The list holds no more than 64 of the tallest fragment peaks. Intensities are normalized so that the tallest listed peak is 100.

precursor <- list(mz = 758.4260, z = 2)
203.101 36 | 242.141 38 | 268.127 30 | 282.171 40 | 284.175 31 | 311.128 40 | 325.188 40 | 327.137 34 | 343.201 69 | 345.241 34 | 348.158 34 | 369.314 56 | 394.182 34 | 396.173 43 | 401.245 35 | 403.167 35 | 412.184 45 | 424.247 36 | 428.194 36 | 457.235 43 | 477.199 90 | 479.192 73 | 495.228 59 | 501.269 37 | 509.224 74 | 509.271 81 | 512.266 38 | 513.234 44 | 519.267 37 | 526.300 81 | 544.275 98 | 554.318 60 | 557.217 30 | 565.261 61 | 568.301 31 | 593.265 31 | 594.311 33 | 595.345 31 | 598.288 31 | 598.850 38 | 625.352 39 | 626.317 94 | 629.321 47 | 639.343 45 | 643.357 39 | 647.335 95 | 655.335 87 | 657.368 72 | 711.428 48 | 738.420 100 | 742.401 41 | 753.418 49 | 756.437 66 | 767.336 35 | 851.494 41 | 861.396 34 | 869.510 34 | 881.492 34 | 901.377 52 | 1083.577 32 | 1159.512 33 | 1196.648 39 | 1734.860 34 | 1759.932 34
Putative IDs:
1. LVSNSAALIQQATTV - fairly confident
Formula: C65H114N18O23
Theoretical neutral mass: 1514.8304 Da
Precursor mass error: +4.6 ppm
Matched intensity: 27%
Protein's organism: Homo sapiens
Precursor neutral mass: 1514.837 Da
Order taken from the database: L1-S5, Q11-A12, T13-V15
Fragment annotation:
738.42,b8-H2O
647.34,y6
626.32,b7-NH3
343.20,internal SAAL
756.44,b8
629.32,y6-H2O
851.49,b9-H2O
742.40,y7-H2O
282.17,b3-H2O
643.36,b7
625.35,b7-H2O
1196.65,b12
519.27,y5
501.27,b5
869.51,b9

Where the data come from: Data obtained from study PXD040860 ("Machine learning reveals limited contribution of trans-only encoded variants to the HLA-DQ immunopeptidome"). The sample under study is from Homo sapiens. Sample details: run type: fraction series; strain: IHW09013; material: HLA-homozygous B lymphoblastoid cells; medium: RPMI with 15% fetal bovine serum and sodium pyruvate; extract: HLA-DQ-bound peptides (SPVL3 antibody affinity eluate); fraction: RP-HPLC fraction 22. Data were acquired on peptides that had not been treated with a protease. Data were collected on TripleTOF 5600.